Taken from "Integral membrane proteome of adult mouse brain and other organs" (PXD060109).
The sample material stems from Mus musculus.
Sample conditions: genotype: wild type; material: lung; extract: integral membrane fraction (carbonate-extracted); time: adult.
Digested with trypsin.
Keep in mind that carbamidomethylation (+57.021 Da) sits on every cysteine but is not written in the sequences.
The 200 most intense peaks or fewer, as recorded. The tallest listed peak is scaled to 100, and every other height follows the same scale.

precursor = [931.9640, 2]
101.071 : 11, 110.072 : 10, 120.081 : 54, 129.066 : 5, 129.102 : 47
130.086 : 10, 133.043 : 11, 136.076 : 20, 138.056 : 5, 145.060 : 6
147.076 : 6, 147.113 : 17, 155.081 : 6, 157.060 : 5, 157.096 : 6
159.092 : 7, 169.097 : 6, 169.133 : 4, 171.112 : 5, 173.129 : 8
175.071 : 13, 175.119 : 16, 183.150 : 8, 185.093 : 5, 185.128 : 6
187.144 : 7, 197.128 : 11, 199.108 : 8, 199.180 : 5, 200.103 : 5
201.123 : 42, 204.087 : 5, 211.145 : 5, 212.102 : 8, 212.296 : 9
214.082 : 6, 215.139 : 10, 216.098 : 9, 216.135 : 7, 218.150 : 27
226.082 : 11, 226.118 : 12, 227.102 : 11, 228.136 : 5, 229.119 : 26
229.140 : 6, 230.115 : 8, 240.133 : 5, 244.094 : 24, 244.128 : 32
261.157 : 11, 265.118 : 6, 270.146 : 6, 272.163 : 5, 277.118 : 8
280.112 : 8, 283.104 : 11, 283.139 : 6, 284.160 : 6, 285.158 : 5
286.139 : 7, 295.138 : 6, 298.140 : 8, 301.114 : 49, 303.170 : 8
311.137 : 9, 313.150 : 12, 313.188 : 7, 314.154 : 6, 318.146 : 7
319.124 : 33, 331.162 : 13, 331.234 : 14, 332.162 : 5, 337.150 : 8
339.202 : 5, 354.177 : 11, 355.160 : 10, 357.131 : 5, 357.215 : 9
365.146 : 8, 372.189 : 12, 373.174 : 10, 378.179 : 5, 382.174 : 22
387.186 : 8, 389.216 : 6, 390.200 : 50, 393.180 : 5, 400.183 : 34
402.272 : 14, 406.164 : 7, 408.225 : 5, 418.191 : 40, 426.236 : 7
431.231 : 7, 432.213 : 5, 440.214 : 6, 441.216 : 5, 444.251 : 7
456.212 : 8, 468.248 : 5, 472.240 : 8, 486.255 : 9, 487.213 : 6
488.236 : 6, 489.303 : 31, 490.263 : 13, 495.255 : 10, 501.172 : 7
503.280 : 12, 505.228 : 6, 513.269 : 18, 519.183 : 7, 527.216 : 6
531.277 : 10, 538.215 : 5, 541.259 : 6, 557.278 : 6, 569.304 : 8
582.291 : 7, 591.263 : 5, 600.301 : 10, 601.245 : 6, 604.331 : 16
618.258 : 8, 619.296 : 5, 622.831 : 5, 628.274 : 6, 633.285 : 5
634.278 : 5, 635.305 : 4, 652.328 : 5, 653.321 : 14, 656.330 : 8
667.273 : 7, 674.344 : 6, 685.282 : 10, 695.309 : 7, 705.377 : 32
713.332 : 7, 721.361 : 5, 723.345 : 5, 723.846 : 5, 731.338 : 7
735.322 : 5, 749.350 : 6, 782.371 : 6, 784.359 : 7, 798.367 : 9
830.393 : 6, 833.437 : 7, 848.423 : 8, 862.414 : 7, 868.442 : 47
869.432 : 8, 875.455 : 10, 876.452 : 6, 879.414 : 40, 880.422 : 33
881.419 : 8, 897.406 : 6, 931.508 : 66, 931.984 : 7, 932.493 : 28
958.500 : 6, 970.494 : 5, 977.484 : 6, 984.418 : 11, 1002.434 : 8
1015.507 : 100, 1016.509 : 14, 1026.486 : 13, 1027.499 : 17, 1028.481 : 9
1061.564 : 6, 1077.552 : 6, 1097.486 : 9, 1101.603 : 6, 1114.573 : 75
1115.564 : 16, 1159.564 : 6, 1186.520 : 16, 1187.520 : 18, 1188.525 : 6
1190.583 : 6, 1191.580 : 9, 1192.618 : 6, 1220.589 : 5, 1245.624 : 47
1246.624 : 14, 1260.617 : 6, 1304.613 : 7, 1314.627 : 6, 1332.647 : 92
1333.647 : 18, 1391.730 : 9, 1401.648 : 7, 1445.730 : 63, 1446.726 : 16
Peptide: SSSGVLSMVFYTDSAIAK (prob. 0.99)
Elemental formula: C82H131N19O28S
Mass error: +0.2 ppm
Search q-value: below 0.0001
Protein match: Neuropilin-1 (Nrp1, P97333)
Protein positions: 238-255
Residues whose order the peaks leave open: S3-G4
Peak assignments: 1015.507 -> y9+; 1332.647 -> y12+; 1114.573 -> y10+; 1445.730 -> y13+; 120.081 -> immonium F; 390.200 -> a5+; 301.114 -> b4-H2O+; 129.102 -> y1-H2O+; 868.442 -> y8+; 1245.624 -> y11+; 201.123 -> y2-NH3+; 418.191 -> b5+; 400.183 -> b5-H2O+; 319.124 -> b4+; 705.377 -> y7+; 244.128 -> internal SGV; 489.303 -> y5+; 218.150 -> y2+; 244.094 -> b3-H2O+; 136.076 -> immonium Y; 1333.647 -> y12+ isotope; 513.269 -> b6-H2O+; 147.113 -> y1+; 1446.726 -> y13+ isotope; 604.331 -> y6+; 331.234 -> y3+; 1016.509 -> y9+ isotope; 402.272 -> y4+; 1246.624 -> y11+ isotope; 331.162 -> internal SSGV; 175.071 -> b2+; 503.280 -> a6+; 226.118 -> internal SGV-H2O; 600.301 -> b7-H2O+; 531.277 -> b6+; 130.086 -> y1-NH3+; 357.215 -> internal SGVL; 311.137 -> internal FY; 387.186 -> internal DSAI; 848.423 -> b9+; 431.231 -> internal VLSM; 731.338 -> b8-H2O+; 318.146 -> internal SMV; 185.128 -> internal AI; 1314.627 -> y12-H2O+; 157.096 -> internal GV; 749.350 -> b8+; 314.154 -> internal LSM-H2O; 145.060 -> internal SG; 977.484 -> b10-H2O+; 527.216 -> internal FYTD; 147.076 -> a2+; 265.118 -> internal YT; 272.163 -> internal SAI; 332.162 -> internal LSM; 157.060 -> b2-H2O+